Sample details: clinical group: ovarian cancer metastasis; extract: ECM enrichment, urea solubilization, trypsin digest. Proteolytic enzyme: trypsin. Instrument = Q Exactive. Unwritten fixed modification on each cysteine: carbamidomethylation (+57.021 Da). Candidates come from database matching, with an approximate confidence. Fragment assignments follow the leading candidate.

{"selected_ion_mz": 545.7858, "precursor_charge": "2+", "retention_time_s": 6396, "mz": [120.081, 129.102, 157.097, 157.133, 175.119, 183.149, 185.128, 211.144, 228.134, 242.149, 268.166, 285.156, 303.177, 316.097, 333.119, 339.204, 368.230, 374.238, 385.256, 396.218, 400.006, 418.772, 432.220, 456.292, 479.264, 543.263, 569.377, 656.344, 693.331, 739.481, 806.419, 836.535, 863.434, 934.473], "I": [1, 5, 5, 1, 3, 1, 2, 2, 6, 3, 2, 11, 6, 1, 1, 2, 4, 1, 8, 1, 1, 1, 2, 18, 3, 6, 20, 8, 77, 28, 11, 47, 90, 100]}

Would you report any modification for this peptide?
Yep: carbamylation on the N-terminus.

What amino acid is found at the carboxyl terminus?
R (arginine).

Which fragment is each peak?
- y1 +R, 175.119
- y2 +Q, 303.177
- y3 +E, 432.220
- y5 +FN, 693.331
- y6 +L, 806.419
- y7 +G, 863.434
- y8 +A, 934.473
- b1 +(carb)-L, 157.097
- b2 +A, 228.134
- b3 +G, 285.156
- a1, 129.102
- int AGL, 242.149
- immonium F, 120.081

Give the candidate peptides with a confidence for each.
(carb)-LAGLFNEQR (85%)

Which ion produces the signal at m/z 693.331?
m/z 693.331 is identified as y5, representing the last 5 residues (FNEQR), charge 1+.